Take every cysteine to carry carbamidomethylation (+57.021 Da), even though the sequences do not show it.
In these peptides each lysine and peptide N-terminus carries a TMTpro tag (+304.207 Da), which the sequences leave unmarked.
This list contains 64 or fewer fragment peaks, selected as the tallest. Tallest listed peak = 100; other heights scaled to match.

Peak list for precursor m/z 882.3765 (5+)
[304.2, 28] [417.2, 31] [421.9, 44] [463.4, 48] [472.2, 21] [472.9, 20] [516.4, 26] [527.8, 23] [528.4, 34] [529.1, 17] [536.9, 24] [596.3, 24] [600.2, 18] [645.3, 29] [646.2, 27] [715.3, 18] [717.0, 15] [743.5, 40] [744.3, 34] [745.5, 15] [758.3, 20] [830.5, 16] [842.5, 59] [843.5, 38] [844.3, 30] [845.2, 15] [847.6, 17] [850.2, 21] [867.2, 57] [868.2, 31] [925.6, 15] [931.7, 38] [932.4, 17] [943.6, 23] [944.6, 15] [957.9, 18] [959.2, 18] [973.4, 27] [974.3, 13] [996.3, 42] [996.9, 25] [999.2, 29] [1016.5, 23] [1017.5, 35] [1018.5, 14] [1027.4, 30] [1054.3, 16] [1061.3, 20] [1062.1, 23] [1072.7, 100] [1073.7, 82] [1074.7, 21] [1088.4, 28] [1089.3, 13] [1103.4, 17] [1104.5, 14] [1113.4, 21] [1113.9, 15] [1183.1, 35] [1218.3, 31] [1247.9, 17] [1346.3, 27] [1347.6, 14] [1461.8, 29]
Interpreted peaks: 304.2: y2; 417.2: y3; 421.9: b4++; 516.4: y4; 536.9: b6++; 596.3: b2; 645.3: y5; 715.3: a3; 743.5: b3; 758.3: y6; 842.5: b4; 843.5: b4 iso1; 943.6: b5; 944.6: b5 iso1; 996.3: y16++; 1016.5: y8; 1072.7: b6; 1073.7: b6 iso1
Best candidate: YQFVTEPEDEEDEEDEEEEEDDEDLEELEVLER - good
Monoisotopic mass: 4406.8418 Da
Mass error: +1.0 ppm
Backbone bonds with an ion: 12 of 32
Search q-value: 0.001
Protein's organism: Mus musculus
Residues whose order the peaks leave open: Y1-Q2, P7-E17, E18-L25, E32-R33

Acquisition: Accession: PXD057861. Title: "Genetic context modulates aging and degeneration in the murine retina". Biological source: Mus musculus. The sample: material: retina; mixed conditions: nine mouse strains at 4, 12 and 18 months, both sexes, plus pooled carrier channel. Proteins were cut into peptides with trypsin. Which instrument and fragmentation? Orbitrap Eclipse and CID. Fragment tolerance: 0.5 m/z.